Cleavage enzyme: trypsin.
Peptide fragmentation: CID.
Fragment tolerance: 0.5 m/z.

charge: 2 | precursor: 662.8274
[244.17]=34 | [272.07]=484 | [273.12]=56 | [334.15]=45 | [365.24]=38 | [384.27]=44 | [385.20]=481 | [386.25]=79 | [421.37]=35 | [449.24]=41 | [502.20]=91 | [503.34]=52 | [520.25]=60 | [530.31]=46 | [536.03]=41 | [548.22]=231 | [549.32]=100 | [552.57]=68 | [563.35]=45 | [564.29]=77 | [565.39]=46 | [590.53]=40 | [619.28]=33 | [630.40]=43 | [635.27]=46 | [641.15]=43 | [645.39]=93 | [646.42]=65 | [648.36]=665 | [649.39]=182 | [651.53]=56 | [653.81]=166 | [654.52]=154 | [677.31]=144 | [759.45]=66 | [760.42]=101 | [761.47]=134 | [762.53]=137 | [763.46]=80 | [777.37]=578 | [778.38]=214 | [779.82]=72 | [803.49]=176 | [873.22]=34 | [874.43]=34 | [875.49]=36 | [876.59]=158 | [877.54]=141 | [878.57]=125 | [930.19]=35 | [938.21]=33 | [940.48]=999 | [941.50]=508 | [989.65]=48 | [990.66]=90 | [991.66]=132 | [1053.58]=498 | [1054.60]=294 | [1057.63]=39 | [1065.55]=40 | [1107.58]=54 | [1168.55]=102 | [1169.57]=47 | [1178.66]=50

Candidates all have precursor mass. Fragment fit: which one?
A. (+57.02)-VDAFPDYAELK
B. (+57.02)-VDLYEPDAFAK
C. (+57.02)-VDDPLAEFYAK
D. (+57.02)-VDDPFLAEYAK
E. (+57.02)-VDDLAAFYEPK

B, that is, (+57.02)-VDLYEPDAFAK. Count of matched b and y ions: 5 for A, 12 for B, 7 for C, 7 for D and 7 for E.

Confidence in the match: 0.85
Ion assignments:
a2: 244.17
b2: 272.07
y3: 365.24
b3: 385.20
b3 iso1: 386.25
a4: 520.25
b4-18: 530.31
b4: 548.22
b4 iso1: 549.32
y6-18: 630.40
y6: 648.36
y6 iso1: 649.39
precursor-18^2: 653.81
b5: 677.31
y7-18: 759.45
y7-17: 760.42
y7: 777.37
y7 iso1: 778.38
y8: 940.48
y8 iso1: 941.50
y9: 1053.58
y9 iso1: 1054.60
b9: 1107.58
y10: 1168.55
y10 iso1: 1169.57
b10: 1178.66